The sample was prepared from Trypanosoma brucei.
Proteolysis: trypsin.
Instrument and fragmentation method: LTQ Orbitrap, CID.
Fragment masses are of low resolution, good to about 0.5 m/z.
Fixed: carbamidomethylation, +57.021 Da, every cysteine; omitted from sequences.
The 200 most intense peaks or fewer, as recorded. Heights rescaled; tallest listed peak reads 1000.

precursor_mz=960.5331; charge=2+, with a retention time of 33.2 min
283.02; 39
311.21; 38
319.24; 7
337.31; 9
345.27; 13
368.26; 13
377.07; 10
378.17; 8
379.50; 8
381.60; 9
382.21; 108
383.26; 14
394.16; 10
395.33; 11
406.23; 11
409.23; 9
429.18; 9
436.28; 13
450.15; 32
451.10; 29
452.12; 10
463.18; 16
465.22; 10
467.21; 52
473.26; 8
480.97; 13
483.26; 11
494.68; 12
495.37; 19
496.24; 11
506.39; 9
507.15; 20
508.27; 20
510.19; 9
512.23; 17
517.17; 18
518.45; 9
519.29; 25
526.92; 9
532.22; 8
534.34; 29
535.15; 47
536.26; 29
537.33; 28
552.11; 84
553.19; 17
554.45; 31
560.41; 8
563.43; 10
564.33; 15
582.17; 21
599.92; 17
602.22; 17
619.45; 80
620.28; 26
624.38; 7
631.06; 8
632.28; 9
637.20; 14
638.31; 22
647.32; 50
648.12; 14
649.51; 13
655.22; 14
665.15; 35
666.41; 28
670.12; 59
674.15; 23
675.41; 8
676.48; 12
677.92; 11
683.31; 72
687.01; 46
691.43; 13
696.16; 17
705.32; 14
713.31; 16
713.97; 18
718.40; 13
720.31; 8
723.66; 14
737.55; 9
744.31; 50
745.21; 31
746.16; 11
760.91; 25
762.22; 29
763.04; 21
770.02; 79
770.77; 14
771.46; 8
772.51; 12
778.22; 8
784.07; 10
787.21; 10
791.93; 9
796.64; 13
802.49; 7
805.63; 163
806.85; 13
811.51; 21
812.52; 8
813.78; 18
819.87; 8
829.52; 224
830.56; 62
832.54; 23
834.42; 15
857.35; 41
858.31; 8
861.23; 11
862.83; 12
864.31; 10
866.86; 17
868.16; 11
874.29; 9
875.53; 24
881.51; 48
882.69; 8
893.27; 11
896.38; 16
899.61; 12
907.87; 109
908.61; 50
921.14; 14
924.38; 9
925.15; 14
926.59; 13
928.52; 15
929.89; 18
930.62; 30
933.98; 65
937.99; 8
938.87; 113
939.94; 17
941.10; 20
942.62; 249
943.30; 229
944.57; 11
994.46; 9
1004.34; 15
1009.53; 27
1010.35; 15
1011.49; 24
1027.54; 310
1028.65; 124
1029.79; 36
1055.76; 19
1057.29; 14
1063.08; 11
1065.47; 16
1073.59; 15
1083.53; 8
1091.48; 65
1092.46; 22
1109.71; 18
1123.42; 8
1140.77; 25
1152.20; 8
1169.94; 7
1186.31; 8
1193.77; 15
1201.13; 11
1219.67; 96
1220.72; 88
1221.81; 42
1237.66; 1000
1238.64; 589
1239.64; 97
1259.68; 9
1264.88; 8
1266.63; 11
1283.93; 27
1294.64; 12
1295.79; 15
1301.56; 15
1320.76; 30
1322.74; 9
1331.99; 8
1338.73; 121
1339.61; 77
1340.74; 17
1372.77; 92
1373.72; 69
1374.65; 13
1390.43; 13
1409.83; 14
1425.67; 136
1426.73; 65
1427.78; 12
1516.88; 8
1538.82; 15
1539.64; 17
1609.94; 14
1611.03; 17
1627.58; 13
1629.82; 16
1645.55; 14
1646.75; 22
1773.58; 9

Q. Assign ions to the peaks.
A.
1237.66,y11
1238.64,y11 isotope
1027.54,y9
829.52,y7
805.63,y15++
1425.67,y13
1028.65,y9 isotope
1338.73,y12
382.21,b3
1219.67,y11-H2O
1220.72,y11-H2O isotope
619.45,y5 or y11++
770.02,y14++
1339.61,y12 isotope
683.31,b6
1091.48,b10
1426.73,y13 isotope
830.56,y7 isotope
467.21,a4
283.02,a2
311.21,b2
665.15,b6-H2O
930.62,y8
1320.76,y12-H2O
762.22,b7-H2O
1009.53,y9-H2O
1140.77,y10
875.53,b8-H2O
1092.46,b10 isotope
582.17,b5
811.51,y7-H2O
1010.35,y9-H2O isotope
383.26,b3 isotope
812.52,y7-H2O isotope

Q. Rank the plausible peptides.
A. FYALSTPLPTPITNEKK, 99%